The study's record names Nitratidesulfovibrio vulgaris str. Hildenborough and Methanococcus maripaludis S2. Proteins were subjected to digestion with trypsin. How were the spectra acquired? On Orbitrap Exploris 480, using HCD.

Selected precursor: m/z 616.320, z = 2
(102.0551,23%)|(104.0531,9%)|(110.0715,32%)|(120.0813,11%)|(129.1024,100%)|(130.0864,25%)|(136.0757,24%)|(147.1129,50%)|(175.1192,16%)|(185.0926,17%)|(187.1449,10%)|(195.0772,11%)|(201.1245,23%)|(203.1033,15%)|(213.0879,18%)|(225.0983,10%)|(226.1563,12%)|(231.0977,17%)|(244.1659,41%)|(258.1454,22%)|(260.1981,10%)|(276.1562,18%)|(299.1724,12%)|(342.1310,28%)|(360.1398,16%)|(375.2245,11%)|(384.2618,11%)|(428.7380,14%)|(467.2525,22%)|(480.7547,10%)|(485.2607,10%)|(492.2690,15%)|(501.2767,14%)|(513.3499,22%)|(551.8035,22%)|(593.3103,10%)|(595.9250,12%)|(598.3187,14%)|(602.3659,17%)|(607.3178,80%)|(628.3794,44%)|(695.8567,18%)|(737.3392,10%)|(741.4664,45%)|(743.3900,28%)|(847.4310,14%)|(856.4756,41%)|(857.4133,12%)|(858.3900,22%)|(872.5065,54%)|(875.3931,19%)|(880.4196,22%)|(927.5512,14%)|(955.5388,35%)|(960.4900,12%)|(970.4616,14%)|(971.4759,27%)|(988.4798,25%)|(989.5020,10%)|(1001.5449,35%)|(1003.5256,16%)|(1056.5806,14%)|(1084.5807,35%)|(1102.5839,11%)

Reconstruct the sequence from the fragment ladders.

The precursor sits at m/z 616.320 with charge 2+, so the neutral mass is 1230.625 Da.

y ladder, read from the C-terminal end, beginning with water plus a proton (19.018):
y1 147.1129: +128.0951 = K
y2 244.1659: +97.0530 = P
y4 513.3499: +269.1840 = possibly L/I + R
y5 628.3794: +115.0295 = D
y6 741.4664: +113.0870 = L/I
y7 872.5065: +131.0401 = M
y8 1001.5449: +129.0384 = E
y9 1102.5839: +101.0390 = T
What remains between the final y ion and the whole peptide (MH+)? 129.05 = E

Reading the b ions from the N-terminus, with a proton (1.007) as the start:
b2 231.0977: +230.0904 = possibly E + T, or M + V
b3 360.1398: +129.0421 = E
b? 875.3931: +515.2533 = unidentified residues
b? 988.4798: +113.0867 = L/I
End of the b ladder to MH+ - H2O: 225.14 = possibly K + P

From b 875.3931, y 513.3499 and the neutral mass: 156.10 = R

We match the spectrum to ETEMIDRLPK, calculated mass 1230.628 Da. The steps do not tell L from I, so the letters chosen there are not shown by the ladders.

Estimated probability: 99%
Annotation: [(147.1129, "y1"), (244.1659, "y2"), (513.3499, "y4"), (628.3794, "y5"), (741.4664, "y6"), (872.5065, "y7"), (1001.5449, "y8"), (501.2767, "y8^2"), (1102.5839, "y9"), (551.8035, "y9^2"), (231.0977, "b2"), (360.1398, "b3"), (875.3931, "b7"), (988.4798, "b8"), (129.1024, "y1-H2O"), (130.0864, "y1-NH3"), (226.1563, "y2-H2O"), (492.2690, "y8-H2O^2"), (1084.5807, "y9-H2O"), (213.0879, "b2-H2O"), (342.1310, "b3-H2O"), (970.4616, "b8-H2O"), (102.0551, "a1"), (203.1033, "a2"), (607.3178, "prec-H2O^2"), (104.0531, "M immonium")]